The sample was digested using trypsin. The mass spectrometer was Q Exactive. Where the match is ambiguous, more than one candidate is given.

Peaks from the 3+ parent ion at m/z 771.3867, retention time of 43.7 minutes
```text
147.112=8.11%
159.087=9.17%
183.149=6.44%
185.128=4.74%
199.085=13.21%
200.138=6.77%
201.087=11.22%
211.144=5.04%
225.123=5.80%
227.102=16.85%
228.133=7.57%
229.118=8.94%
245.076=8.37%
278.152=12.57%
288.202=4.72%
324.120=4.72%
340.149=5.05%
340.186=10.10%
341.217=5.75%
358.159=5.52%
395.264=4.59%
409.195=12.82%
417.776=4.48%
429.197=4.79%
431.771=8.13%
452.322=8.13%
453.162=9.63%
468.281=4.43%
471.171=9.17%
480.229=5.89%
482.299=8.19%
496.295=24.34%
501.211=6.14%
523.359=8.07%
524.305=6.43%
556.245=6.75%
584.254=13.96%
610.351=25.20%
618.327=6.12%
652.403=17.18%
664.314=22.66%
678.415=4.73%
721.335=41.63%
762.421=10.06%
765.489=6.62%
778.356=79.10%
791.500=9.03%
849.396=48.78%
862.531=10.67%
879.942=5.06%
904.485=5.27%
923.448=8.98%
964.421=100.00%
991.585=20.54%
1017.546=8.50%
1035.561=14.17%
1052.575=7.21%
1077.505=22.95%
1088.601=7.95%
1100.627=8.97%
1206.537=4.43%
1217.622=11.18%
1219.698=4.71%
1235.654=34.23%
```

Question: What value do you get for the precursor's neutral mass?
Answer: Applying (m/z − 1.00728) × 3 yields 2311.138 Da.

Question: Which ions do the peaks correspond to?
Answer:
ion	m/z
y1 +K	147.11
y2 +M	278.15
y3 +M	409.20
y4 +A	480.23
y6 +PS	664.31
y7 +G	721.34
y8 +G	778.36
y9 +A	849.40
y10 +D	964.42
y11 +I	1077.51
y12 +E	1206.54
b2 +ED	245.08
b4 +PE	471.17
b5 +L	584.25
b9	1035.56
b11 +AE	1235.65
b11++	618.33
b3-H2O	324.12
b4-H2O	453.16
b10-H2O	1088.60
internal-PI-CO	183.15
internal-LA	185.13
internal-AE	201.09
internal-PI	211.14
internal-PE	227.10
internal-ID	229.12
internal-EID-H2O	340.15
internal-PEL	340.19
internal-EID	358.16
internal-PILA	395.26
internal-AEID	429.20
internal-LKPI	452.32
internal-PELK	468.28
internal-PILAE	524.31
internal-PELKPI	678.42

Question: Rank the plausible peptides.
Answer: EDPELKPILAEIDAGGPSAMMK
Reliability: 0.99

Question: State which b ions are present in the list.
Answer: b2, b4, b5, b9 and b11.

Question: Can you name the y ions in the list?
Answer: y1, y2, y3, y4, y6, y7, y8, y9, y10, y11 and y12.

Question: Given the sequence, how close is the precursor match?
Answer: Theoretical m/z = 771.3886, thus error = -2.5 ppm.

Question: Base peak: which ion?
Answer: What appears at m/z 964.421 is y10, namely the last 10 residues (DAGGPSAMMK), charge 1+.